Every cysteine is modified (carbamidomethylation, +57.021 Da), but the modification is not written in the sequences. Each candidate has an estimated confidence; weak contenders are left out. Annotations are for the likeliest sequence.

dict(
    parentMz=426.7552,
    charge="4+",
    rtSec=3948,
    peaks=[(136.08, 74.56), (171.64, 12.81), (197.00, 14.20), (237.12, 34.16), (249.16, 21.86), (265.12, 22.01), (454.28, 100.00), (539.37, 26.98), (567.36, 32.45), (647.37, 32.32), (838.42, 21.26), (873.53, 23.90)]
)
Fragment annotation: y_5 (647.37); y_7 +IL (873.53); b_4 (454.28); b_5 +L (567.36); immonium Y (136.08)
Ranking:
* SRPLLTYILNMVRK, very likely
Mods: none
Monoisotopic mass: 1702.9916 Da
Precursor error: +0.0 ppm
Share of listed intensity explained: 63%
Neutral mass: 1702.992 Da
Residues the ladder does not order: S1-L4, T6-Y7, N10-K14

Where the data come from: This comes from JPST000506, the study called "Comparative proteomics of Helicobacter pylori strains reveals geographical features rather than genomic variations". Recorded for this sample: organism: Helicobacter pylori. Cleavage enzyme: trypsin.